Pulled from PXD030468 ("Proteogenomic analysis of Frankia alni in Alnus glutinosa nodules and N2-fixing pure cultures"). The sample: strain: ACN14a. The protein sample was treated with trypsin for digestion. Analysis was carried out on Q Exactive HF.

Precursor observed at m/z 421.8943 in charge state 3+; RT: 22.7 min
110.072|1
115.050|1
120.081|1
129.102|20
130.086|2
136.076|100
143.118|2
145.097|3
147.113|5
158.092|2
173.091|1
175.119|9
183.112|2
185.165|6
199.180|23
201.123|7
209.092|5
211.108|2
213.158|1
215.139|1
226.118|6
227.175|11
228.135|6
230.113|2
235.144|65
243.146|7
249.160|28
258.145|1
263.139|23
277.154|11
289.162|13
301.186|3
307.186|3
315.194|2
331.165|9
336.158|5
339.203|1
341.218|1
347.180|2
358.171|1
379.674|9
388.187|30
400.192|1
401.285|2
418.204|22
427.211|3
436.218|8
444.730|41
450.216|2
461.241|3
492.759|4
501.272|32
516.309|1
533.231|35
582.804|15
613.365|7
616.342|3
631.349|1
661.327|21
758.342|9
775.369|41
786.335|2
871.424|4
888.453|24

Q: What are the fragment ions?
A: y(1) 175.12; y(3) 289.16; y(4) 418.20; y(5) 533.23; y(6) 661.33; y(6)^2 331.17; y(7) 775.37; y(7)^2 388.19; y(8) 888.45; y(8)^2 444.73; y(9)^2 501.27; y(10)^2 582.80; b(2) 263.14; y(1)-NH3 158.09; y(4)-H2O 400.19; y(7)-NH3 758.34; y(7)-NH3^2 379.67; y(8)-NH3 871.42; y(8)-NH3^2 436.22; y(9)-NH3^2 492.76; a(2) 235.14; int(GG) 115.05; int(IL-CO) 199.18; int(IL) 227.18; int(LN) 228.14; int(NK) 243.15; int(YI-CO) 249.16; int(YI) 277.15; int(ILN) 341.22; int(NKD) 358.17; imm Y 136.08

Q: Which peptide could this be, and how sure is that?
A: VYILNKDEGGR (prob. 0.99)

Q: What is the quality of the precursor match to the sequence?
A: Calc. m/z 421.8946, error -0.7 ppm.